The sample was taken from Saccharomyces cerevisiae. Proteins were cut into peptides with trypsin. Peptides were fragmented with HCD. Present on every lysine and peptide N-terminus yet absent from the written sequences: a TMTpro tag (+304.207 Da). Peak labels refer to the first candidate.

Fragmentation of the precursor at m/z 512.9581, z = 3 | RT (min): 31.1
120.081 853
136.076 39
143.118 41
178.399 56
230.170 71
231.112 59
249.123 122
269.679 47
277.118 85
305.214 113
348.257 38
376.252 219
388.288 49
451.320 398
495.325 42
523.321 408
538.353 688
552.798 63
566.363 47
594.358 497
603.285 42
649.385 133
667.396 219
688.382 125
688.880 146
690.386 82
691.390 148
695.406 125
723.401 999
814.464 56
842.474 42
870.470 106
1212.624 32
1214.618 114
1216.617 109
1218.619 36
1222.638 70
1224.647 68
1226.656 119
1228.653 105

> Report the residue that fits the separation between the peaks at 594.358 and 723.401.
A residue mass of 129.043, that of glutamate (E), matches the observed gap of 129.043.

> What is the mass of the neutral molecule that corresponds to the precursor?
The m/z less the proton mass (1.00728), all multiplied by 3, is 1535.852 Da.

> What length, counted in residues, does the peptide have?
The peptide has 8 residues.

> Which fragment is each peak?
451.32 is y(1) +K; 538.35 is y(2) +S; 269.68 is y(2)++; 667.40 is y(3) +E; 814.46 is y(4) +F; 376.25 is b(1) +A; 523.32 is b(2) +F; 594.36 is b(3) +A; 723.40 is b(4) +E; 870.47 is b(5) +F; 649.39 is y(3)-H2O; 348.26 is a(1); 495.33 is a(2); 566.36 is a(3); 695.41 is a(4); 842.47 is a(5); 249.12 is int. EF-CO; 277.12 is int. EF; 120.08 is F immonium; 305.21 is whole tag

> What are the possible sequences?
AFAEFESK 99%

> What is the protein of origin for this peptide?
UPF0651 protein YPL107W, mitochondrial (YPL107W, Q02873), residues 222 to 229.

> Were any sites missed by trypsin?
No missed cleavages.